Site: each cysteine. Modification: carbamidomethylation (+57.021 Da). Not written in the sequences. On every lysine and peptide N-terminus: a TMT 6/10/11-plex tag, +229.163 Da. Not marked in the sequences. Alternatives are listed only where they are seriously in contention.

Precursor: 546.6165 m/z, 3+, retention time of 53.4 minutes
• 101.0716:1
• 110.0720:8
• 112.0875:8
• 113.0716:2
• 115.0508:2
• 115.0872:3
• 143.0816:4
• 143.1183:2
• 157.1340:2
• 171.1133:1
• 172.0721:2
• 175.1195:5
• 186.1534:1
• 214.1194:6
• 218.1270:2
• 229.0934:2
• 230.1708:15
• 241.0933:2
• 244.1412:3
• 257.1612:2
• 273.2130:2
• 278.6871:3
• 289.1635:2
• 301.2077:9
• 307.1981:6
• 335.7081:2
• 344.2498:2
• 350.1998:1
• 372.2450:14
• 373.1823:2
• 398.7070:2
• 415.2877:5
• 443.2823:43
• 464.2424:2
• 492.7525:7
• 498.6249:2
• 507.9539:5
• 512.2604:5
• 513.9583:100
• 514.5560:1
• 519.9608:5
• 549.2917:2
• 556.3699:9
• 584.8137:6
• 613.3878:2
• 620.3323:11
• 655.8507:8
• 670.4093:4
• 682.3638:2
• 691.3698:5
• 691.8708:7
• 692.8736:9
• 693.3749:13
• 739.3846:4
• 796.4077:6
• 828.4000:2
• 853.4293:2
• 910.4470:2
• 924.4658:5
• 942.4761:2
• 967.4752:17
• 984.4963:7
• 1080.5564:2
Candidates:
* AAALGGGGGGLRES[+79.9663]R (99%)
Molecular formula: C61[13C]4H114N22[15N]O24P | Calculated monoisotopic mass: 1636.8249 Da | Mass error: +1.7 ppm | Share of listed intensity explained: 66%
Annotated peaks:
- 112.09: imm(R-NH3)
- 115.05: internal-GG
- 115.09: internal-AA-CO
- 143.08: internal-AA
- 143.12: internal-LG-CO
- 171.11: internal-LG
- 172.07: internal-GGG
- 175.12: y1
- 229.09: internal-GGGG
- 230.17: intact tag
- 244.14: y2-H3PO4
- 273.21: a1
- 301.21: b1
- 344.25: a2
- 350.20: y6-H3PO4^2+
- 372.25: b2
- 373.18: y3-H3PO4
- 415.29: a3
- 443.28: b3
- 464.24: y10-H3PO4^2+
- 492.75: y11-H3PO4^2+
- 513.96: precursor-H3PO4^3+
- 549.29: y12-H3PO4^2+
- 556.37: b4
- 584.81: y13-H3PO4^2+
- 613.39: b5
- 620.33: y14-H3PO4^2+
- 670.41: b6
- 984.50: y11-H3PO4

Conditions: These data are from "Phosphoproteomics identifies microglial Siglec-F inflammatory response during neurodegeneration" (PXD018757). Source species: Mus musculus. Sample conditions: method: TMT labelled, phosphopeptide enrichment, LC-MS/MS. Protein digestion was performed with trypsin. Fragmentation technique: HCD.